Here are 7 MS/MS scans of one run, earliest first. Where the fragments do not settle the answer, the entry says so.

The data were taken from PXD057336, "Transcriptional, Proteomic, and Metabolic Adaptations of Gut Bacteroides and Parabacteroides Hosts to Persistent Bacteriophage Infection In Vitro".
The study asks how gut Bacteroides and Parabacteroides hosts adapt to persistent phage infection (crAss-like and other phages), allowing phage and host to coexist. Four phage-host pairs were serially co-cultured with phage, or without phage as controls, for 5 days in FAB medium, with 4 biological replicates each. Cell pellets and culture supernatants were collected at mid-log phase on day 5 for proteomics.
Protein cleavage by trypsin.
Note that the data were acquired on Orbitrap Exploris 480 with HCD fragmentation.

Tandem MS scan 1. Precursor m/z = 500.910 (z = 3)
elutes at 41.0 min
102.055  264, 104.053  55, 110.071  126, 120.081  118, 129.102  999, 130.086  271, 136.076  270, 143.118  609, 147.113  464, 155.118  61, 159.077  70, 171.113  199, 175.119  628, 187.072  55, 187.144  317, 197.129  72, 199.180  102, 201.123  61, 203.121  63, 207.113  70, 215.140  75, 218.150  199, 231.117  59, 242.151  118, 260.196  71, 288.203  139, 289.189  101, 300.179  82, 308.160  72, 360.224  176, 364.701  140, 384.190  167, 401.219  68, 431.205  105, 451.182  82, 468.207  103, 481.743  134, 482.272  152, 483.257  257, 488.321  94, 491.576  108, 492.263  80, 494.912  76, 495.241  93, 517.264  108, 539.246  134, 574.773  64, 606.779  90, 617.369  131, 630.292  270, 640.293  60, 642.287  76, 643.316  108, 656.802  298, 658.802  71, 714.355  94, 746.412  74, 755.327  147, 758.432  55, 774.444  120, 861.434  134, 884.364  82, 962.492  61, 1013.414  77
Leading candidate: GLAE(-h2o)DATDEEKAAAK
Certainty: leaning, 65%
Other contenders: GLAED(-h2o)ATDEEKAAAK (doubtful, 25%)
Positional isomers that this scan does not fully resolve.
Precursor neutral mass: 1499.708 Da
Fragment annotation (top candidate): 102.055 is imm. E; 129.102 is y1-H2O; 130.086 is y1-NH3; 143.118 is a2; 147.113 is y1; 159.077 is internal-DA-CO; 171.113 is b2; 187.072 is internal-DA; 201.123 is y2-NH3; 218.150 is y2; 242.151 is b3; 289.189 is y3; 300.179 is y6-H2O^2+; 360.224 is y4; 364.701 is y7-H2O^2+; 468.207 is b5; 481.743 is y9^2+; 488.321 is y5; 494.912 is p-H2O^3+; 495.241 is p-NH3^3+; 517.264 is y10^2+; 539.246 is b6; 574.773 is y11^2+; 606.779 is b12^2+; 617.369 is y6; 630.292 is y12^2+; 640.293 is b7; 642.287 is b13^2+; 656.802 is y13-H2O^2+; 746.412 is y7; 755.327 is b8; 861.434 is y8; 884.364 is b9; 962.492 is y9; 1013.414 is b10

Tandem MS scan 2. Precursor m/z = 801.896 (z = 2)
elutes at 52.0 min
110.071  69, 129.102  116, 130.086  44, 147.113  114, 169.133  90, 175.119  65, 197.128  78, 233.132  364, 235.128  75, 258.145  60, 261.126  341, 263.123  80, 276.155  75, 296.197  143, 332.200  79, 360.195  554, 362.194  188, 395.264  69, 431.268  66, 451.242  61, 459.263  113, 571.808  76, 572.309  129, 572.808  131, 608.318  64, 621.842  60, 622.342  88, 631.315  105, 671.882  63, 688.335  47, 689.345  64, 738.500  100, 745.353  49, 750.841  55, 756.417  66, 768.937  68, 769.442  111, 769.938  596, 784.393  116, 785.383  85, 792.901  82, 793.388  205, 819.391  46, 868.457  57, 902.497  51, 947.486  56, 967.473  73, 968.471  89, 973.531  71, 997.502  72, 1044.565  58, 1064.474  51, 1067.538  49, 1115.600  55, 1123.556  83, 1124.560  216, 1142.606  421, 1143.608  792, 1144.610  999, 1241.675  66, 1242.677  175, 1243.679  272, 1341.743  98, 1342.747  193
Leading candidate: LNNHGVEMVGTFQR picked at isotope +1
Certainty: doubtful, 25%
Other contenders: LNN(deam)HGVEMVGTFQR (doubtful, 20%); LN(deam)NHGVEMVGTFQR (doubtful, 5%)
A deamidated peptide is hard to tell from a heavier isotope of the unmodified one.
Precursor neutral mass: 1601.777 Da (M+1 peak)
Fragment annotation (top candidate): 110.071 is imm. H; 175.119 is y1; 608.318 is y5; 967.473 is y8; 968.471 is y8 isotope; 1123.556 is y10; 1124.560 is y10 isotope

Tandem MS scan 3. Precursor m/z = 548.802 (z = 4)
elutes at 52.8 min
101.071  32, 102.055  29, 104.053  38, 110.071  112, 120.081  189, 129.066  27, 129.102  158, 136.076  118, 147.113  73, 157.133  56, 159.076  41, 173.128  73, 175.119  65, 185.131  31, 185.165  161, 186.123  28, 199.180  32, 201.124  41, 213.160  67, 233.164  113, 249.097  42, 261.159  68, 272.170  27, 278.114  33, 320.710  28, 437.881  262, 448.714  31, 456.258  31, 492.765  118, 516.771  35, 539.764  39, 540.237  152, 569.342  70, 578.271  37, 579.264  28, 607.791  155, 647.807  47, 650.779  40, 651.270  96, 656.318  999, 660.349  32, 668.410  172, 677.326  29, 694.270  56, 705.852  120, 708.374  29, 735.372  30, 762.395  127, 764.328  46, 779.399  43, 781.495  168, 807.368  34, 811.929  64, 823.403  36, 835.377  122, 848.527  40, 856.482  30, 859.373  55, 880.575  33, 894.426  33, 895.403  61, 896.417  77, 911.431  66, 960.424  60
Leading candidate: LVNNKVIVPDDAEIERNPR picked at isotope +1
Certainty: confident, 99%
Other contenders: none found
Mods: none; Backbone bonds with an ion: 9 of 18; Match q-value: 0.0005; Protein: Ribosomal RNA small subunit methyltransferase H (rsmH, A0A6N2X2T5); Species: Bacteroides intestinalis; Precursor neutral mass: 2191.179 Da (M+1 peak); Order taken from the database: L1-V2, N3-K5, A12-N17
Fragment annotation: 102.055 is imm. E; 175.119 is y1; 185.165 is a2; 213.160 is b2; 272.170 is y2; 437.881 is y11^3+; 456.258 is internal-VNNK; 492.765 is y8^2+; 569.342 is b5; 607.791 is y10^2+; 647.807 is y11-NH3^2+; 656.318 is y11^2+; 660.349 is y17^3+; 668.410 is b6; 705.852 is y12^2+; 762.395 is y13^2+; 781.495 is b7; 811.929 is y14^2+

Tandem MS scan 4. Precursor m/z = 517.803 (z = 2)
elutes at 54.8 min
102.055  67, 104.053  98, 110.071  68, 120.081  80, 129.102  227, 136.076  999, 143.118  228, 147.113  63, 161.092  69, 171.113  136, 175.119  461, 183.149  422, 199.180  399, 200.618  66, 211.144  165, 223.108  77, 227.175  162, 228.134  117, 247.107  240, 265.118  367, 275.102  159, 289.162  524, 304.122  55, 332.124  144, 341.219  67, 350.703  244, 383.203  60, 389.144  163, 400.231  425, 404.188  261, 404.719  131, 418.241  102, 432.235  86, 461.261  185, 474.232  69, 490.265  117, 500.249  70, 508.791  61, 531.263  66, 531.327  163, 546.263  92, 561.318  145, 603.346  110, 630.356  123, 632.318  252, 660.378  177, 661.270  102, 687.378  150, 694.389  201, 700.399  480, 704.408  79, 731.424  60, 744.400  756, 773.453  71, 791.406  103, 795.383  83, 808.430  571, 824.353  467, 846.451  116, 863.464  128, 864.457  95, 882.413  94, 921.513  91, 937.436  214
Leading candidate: LLNYLKDR
Certainty: confident, 99%
Other contenders: none found
Mods: none; Backbone bonds with an ion: 6 of 7; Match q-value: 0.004; Protein: Small ribosomal subunit protein uS15 (rpsO, A0A139L164); Species: Bacteroides intestinalis; Precursor neutral mass: 1033.591 Da; Order taken from the database: K6-D7
Fragment annotation: 136.076 is imm. Y; 175.119 is y1; 199.180 is a2; 227.175 is b2; 341.219 is b3; 400.231 is y3-H2O; 404.719 is y6^2+; 418.241 is y3; 461.261 is y7^2+; 531.327 is y4; 694.389 is y5; 791.406 is y6-NH3; 808.430 is y6; 921.513 is y7

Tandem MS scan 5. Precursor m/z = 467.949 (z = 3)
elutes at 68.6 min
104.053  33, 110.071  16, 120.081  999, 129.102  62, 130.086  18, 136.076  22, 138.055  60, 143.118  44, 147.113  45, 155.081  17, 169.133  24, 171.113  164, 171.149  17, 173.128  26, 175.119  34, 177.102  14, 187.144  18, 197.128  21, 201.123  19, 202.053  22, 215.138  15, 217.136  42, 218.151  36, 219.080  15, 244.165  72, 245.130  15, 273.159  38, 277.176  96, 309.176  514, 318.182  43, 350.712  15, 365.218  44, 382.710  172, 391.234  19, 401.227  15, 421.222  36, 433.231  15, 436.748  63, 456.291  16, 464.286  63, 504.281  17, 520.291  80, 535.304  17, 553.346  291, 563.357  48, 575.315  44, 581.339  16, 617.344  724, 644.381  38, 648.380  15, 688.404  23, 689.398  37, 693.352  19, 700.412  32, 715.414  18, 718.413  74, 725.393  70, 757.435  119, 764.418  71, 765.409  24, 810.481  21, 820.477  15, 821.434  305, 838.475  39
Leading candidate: LDRPVSGLVVFAK picked at isotope +1
Certainty: confident, 98%
Other contenders: none found
Mods: none; Backbone bonds with an ion: 8 of 12; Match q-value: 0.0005; Precursor neutral mass: 1400.825 Da (M+1 peak); Order taken from the database: D2-V5, S6-G7
Fragment annotation: 120.081 is imm. F; 129.102 is y1-H2O; 130.086 is y1-NH3; 147.113 is y1; 201.123 is a2; 218.151 is y2; 318.182 is internal-VFA; 365.218 is y3; 464.286 is y4; 553.346 is a5; 563.357 is y5; 581.339 is b5; 644.381 is y12^2+; 725.393 is b7; 810.481 is a8; 838.475 is b8

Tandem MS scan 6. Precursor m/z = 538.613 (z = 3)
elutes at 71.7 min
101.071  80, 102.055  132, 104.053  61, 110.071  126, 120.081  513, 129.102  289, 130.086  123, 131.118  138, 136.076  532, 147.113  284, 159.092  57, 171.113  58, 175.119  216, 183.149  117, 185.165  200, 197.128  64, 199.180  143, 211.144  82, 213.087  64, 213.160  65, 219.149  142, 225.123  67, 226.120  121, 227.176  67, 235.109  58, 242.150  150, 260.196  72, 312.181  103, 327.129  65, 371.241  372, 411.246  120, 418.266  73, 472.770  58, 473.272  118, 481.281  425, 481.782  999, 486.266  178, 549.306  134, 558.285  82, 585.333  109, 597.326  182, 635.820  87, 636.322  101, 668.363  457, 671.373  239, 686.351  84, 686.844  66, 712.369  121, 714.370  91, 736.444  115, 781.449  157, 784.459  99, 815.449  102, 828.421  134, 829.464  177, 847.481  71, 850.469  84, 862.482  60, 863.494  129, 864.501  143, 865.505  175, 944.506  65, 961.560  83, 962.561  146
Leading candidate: IQTPDNYIAWVHR picked at isotope +1
Certainty: confident, 99%
Other contenders: none found
Mods: none; Backbone bonds with an ion: 9 of 12; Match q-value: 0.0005; Precursor neutral mass: 1612.817 Da (M+1 peak); Order taken from the database: I1-Q2, P4-N6
Fragment annotation: 101.071 is imm. Q; 110.071 is imm. H; 136.076 is imm. Y; 159.092 is imm. W; 175.119 is y1; 225.123 is b2-NH3; 242.150 is b2; 312.181 is y2; 327.129 is internal-PDN; 411.246 is y3; 597.326 is y4; 635.820 is y10^2+; 636.322 is y10^2+ isotope; 668.363 is y5; 686.351 is y11^2+; 781.449 is y6; 944.506 is y7

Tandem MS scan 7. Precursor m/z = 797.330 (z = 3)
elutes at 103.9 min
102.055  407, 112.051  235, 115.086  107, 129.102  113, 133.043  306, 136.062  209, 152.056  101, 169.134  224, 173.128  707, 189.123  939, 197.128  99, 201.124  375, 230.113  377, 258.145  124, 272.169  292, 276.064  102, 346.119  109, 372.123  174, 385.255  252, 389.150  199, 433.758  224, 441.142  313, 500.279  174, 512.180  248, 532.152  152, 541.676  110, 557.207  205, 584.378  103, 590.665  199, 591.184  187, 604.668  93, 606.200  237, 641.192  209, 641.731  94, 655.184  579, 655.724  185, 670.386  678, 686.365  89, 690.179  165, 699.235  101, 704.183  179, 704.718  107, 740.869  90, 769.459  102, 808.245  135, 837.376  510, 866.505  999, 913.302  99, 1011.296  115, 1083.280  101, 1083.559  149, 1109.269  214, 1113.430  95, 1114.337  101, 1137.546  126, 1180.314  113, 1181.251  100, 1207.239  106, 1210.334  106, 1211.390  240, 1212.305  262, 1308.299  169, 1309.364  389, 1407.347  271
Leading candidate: C(pyrocam)LDC(cam)ANPGC(cam)M(ox)EGC(cam)PVGIDIPR
Certainty: leaning, 70%
Other contenders: none found
Precursor neutral mass: 2388.968 Da
Fragment annotation: 102.055 is imm. E; 133.043 is imm. C(cam); 272.169 is y2; 346.119 is internal-C(cam)AN; 372.123 is b3; 385.255 is y3; 389.150 is internal-LDC(cam); 433.758 is y8^2+; 500.279 is y4; 532.152 is b4; 670.386 is y6; 769.459 is y7; 837.376 is y15^2+; 866.505 is y8; 1083.559 is y10